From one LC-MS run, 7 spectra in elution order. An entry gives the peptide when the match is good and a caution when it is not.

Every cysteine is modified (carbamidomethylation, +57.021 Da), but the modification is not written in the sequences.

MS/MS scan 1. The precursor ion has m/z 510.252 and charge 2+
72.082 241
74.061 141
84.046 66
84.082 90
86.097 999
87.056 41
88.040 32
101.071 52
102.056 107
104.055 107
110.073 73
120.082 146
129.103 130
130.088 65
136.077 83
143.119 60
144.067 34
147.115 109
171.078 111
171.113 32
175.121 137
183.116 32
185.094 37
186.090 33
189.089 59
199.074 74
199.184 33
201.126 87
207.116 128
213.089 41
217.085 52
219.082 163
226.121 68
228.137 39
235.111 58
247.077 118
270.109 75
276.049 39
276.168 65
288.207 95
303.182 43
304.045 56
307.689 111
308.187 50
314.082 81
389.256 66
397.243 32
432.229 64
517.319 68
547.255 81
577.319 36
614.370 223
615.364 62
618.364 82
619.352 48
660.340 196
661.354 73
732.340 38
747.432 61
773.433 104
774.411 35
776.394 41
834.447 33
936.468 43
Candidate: DMILDEQR
Conf.: probable, 90%
Next best: none found
Fragment ions:
84.046 imm E-H2O
86.097 imm L/I
88.040 a(1)
101.071 imm Q
102.056 imm E
104.055 imm M
175.121 y(1)
219.082 a(2)
247.077 b(2)
303.182 y(2)
432.229 y(3)
547.255 y(4)
660.340 y(5)
773.433 y(6)

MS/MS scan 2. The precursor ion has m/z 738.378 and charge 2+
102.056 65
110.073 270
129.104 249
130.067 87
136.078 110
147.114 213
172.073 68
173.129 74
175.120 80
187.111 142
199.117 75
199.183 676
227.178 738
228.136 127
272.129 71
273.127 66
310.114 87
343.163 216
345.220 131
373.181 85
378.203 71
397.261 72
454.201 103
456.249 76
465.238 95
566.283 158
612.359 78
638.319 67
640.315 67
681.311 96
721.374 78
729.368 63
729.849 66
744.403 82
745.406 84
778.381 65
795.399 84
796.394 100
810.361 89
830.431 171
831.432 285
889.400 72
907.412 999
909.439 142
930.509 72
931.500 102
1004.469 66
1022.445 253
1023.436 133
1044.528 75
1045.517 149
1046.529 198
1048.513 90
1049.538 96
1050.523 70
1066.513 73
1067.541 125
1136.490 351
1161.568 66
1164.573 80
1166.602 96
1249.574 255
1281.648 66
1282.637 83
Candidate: LLLNDPEDTSSGSK
Conf.: confident, 99%
Next best: none found
Fragment ions:
102.056 imm E
129.104 y(1)-H2O
147.114 y(1)
199.183 a(2)
227.178 b(2)
228.136 int LN
343.163 int LND
378.203 y(4)
454.201 y(9)^2
456.249 int LLND
465.238 y(5)
566.283 y(6)
681.311 y(7)
729.368 prec-H2O^2
729.849 prec-NH3^2
810.361 y(8)
889.400 y(9)-H2O
907.412 y(9)
1022.445 y(10)
1136.490 y(11)
1249.574 y(12)

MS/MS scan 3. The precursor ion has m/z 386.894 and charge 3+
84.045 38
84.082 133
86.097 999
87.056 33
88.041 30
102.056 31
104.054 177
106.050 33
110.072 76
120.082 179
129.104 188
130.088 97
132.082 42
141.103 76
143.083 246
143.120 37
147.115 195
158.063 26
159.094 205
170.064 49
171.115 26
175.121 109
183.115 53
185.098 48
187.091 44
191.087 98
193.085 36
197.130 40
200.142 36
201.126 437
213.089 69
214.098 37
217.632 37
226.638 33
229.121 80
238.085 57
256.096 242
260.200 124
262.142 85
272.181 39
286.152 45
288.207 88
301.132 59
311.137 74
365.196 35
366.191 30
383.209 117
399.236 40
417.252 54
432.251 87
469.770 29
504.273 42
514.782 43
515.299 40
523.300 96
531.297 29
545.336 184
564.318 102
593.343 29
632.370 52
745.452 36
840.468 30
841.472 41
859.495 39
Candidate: IWNIKDELK
Conf.: probable, 95%
Next best: none found
Fragment ions:
84.045 imm E-H2O
84.082 imm K-NH3
86.097 imm L/I
87.056 imm N
88.041 imm D
102.056 imm E
129.104 y(1)-H2O
130.088 y(1)-NH3
147.115 y(1)
159.094 imm W
260.200 y(2)
272.181 a(2)
504.273 y(4)
514.782 y(8)-NH3^2
523.300 y(8)^2
632.370 y(5)
745.452 y(6)
859.495 y(7)

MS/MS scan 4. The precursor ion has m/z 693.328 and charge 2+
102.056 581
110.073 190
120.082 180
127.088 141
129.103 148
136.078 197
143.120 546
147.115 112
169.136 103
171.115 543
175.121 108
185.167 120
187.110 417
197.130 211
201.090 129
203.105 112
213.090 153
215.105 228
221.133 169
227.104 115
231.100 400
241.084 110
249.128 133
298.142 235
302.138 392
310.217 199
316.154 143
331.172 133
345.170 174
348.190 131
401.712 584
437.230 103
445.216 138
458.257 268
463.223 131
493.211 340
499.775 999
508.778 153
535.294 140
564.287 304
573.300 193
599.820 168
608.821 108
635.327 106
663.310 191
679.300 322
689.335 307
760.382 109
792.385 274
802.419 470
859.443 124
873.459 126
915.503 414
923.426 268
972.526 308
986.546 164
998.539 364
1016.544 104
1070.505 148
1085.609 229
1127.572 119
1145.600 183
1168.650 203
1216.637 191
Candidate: DVTFMLSEDGSGK
Conf.: confident, 99%
Next best: none found
Fragment ions:
102.056 imm E
120.082 imm F
129.103 y(1)-H2O
147.115 y(1)
187.110 a(2)
215.105 b(2)
298.142 b(3)-H2O
316.154 b(3)
348.190 y(4)
445.216 b(4)-H2O
463.223 b(4)
679.300 y(7)
689.335 b(6)-H2O
792.385 y(8)
923.426 b(8)
1070.505 y(10)

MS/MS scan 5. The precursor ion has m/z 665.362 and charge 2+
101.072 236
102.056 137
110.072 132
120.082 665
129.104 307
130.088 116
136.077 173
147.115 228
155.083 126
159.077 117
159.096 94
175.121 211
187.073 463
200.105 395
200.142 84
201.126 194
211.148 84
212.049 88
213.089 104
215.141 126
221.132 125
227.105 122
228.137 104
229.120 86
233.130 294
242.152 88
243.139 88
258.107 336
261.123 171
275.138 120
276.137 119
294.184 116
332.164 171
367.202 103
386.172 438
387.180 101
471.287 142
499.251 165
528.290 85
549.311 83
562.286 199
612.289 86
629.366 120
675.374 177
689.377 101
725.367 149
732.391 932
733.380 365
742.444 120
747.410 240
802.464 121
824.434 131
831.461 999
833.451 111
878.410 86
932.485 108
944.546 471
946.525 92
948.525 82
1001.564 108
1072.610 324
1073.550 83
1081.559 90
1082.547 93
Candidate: DAAQIVGLNCLR
Conf.: confident, 99%
Next best: none found
Fragment ions:
101.072 imm Q
159.077 a(2)
175.121 y(1)
187.073 b(2)
258.107 b(3)
386.172 b(4)
499.251 b(5)
528.290 y(9)-NH3^2
562.286 y(4)
675.374 y(5)
732.391 y(6)
831.461 y(7)
944.546 y(8)
1072.610 y(9)

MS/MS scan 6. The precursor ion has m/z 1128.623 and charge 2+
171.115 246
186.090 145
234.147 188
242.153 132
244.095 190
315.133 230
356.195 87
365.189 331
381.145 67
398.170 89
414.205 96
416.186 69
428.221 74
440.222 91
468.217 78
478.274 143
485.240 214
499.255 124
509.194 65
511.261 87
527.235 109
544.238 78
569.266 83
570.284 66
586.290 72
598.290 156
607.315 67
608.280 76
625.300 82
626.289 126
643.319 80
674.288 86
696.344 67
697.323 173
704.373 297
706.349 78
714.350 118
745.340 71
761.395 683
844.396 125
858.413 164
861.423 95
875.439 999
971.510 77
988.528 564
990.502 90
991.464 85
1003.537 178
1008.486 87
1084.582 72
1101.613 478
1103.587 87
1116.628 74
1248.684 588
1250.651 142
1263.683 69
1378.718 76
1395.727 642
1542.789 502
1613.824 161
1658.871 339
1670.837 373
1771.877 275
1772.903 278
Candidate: VAAGDLAPINAFIGGLAAQEVMK
Conf.: likely, 70%
Next best: none found
Fragment ions:
171.115 b(2)
242.153 b(3)
414.205 b(5)
1003.537 y(10)
1116.628 y(11)
1263.683 y(12)

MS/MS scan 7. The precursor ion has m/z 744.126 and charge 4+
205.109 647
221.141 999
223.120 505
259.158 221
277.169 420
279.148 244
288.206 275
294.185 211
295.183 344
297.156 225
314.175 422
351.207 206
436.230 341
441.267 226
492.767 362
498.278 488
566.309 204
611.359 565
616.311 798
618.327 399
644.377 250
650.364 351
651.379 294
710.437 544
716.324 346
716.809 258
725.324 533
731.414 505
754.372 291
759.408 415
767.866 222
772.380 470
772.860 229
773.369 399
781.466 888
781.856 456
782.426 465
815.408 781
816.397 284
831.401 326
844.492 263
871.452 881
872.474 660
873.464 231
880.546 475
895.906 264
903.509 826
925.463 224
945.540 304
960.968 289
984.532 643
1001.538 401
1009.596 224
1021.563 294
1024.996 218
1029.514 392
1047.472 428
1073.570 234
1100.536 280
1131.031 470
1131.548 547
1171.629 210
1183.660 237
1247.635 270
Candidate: TGPAATTLPDGAAAESLVESSEVAVIGFFK, carrying a calcium ion in place of two protons (+37.947 Da) at an undetermined site
Conf.: possible, 40%
Next best: none found
Fragment ions:
294.185 y(2)
498.278 y(4)
611.359 y(5)
710.437 y(6)
781.466 y(7)
880.546 y(8)
925.463 b(10)
960.968 y(18)^2
1009.596 y(9)
1024.996 y(20)^2
1131.031 y(22)^2
1183.660 y(11)

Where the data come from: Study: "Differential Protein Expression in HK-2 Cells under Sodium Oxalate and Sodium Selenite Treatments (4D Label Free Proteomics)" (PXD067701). The sample originates from Homo sapiens. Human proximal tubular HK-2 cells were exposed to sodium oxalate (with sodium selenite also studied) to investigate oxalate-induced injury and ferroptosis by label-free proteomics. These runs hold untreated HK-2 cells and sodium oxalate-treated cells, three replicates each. The sample: strain: HK-2; material: cells. Digestion enzyme: trypsin. Note that the data were acquired on Q Exactive with HCD fragmentation.